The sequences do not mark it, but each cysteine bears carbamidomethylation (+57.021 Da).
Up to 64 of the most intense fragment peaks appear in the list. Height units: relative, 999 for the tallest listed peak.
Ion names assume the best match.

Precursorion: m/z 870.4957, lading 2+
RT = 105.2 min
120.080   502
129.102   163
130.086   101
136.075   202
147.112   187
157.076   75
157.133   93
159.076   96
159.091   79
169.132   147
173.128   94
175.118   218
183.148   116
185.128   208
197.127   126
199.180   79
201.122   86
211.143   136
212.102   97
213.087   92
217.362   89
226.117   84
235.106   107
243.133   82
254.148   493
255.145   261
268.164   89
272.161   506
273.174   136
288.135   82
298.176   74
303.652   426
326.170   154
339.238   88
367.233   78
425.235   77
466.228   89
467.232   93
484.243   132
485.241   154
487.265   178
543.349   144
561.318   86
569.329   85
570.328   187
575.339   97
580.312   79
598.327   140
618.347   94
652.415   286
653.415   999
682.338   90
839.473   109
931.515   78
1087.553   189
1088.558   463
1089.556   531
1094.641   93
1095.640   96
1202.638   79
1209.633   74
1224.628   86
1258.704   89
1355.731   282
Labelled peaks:
* 147.11 = y1 +K
* 575.34 = y5
* 931.52 = y8 +QEV
* 580.31 = y10^2+ +EV
* 1258.70 = y11 +V
* 1355.73 = y12 +P
* 185.13 = b2 +IA
* 272.16 = b3 +S
* 129.10 = y1-18
* 130.09 = y1-17
* 254.15 = b3-18
* 367.23 = b4-18
* 157.13 = a2
* 298.18 = internal SLP
* 326.17 = internal PVE
* 425.24 = internal PVEV
* 682.34 = internal PVEVQE
Putative IDs: {"IASLPVEVQEVSLLDK": "confident"}
Modifications: none
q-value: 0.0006
From protein: Regulation of nuclear pre-mRNA domain-containing protein 1A (RPRD1A, Q96P16)
Residues: 187-202
Residues whose order the peaks leave open: I1-A2, E7-V8, Q9-V11, S12-D15

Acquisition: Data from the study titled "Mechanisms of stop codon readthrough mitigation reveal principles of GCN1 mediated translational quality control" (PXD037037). Species in the dataset: Caenorhabditis elegans and Homo sapiens. Peptides were generated by digestion with trypsin. Instrument: Q Exactive HF (fragmentation by HCD).